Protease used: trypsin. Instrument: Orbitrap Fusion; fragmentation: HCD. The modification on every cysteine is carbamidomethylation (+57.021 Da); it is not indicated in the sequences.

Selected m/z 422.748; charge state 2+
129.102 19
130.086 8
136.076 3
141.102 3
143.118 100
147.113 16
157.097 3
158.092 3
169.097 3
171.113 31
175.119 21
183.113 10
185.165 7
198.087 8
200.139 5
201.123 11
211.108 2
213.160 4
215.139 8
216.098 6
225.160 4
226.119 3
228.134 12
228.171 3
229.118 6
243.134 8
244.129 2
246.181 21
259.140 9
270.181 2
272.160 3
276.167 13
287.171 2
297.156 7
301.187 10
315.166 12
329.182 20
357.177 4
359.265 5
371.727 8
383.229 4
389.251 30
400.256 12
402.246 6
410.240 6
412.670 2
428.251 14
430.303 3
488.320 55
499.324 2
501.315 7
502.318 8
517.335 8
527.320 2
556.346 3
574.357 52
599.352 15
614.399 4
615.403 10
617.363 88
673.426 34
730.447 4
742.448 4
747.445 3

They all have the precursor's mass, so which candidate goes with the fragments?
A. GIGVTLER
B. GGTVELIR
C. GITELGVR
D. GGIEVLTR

D

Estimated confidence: 0.99
Assignments: 617.363 y5, 488.320 y4, 389.251 y3, 175.119 y1, 329.182 a4, 599.352 y5-H2O, 276.167 y2, 228.134 b3, 259.140 y2-NH3, 200.139 a3, 357.177 b4, 730.447 y6, 158.092 y1-NH3
Looks chimeric with: GLVGSAIVK [z=2] - 147.113 y1, 171.113 b2, 246.181 y2, 270.181 b3, 359.265 y3, 430.303 y4, 517.335 y5, 574.357 y6, 673.426 y7